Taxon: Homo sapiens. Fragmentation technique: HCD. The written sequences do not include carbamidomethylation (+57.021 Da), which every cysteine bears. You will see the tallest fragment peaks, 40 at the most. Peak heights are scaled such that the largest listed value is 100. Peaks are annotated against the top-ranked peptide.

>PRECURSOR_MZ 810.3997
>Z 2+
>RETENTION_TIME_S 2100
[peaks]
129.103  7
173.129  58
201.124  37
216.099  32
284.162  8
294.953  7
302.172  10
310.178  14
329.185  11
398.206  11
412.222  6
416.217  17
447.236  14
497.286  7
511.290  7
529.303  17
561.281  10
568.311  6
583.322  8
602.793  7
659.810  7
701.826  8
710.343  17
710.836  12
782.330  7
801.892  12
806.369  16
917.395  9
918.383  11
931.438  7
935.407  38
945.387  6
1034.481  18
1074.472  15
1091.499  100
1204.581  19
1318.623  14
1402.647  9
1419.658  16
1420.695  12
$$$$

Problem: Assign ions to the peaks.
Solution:
310.178 y2 +YK
447.236 y3 +H
561.281 y4 +N
806.369 y6 +NM
935.407 y7 +E
1034.481 y8 +V
1091.499 y9 +G
1204.581 y10 +L
602.793 y10^2
1318.623 y11 +N
659.810 y11^2
1419.658 y12 +T
710.343 y12^2
201.124 b2 +TV
302.172 b3 +T
416.217 b4 +N
529.303 b5 +L
129.103 y1-H2O
917.395 y7-H2O
918.383 y7-NH3
1074.472 y9-NH3
1402.647 y12-NH3
701.826 y12-NH3^2
284.162 b3-H2O
398.206 b4-H2O
511.290 b5-H2O
568.311 b6-H2O
173.129 a2
801.892 prec-NH3^2
216.099 internal TN
329.185 internal TNL

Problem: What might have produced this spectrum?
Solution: TVTNLGVENMNHYK (confidence 0.99)

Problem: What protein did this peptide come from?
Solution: Tyrosine-protein phosphatase non-receptor type 9 (PTPN9, P43378), residues 430 to 443.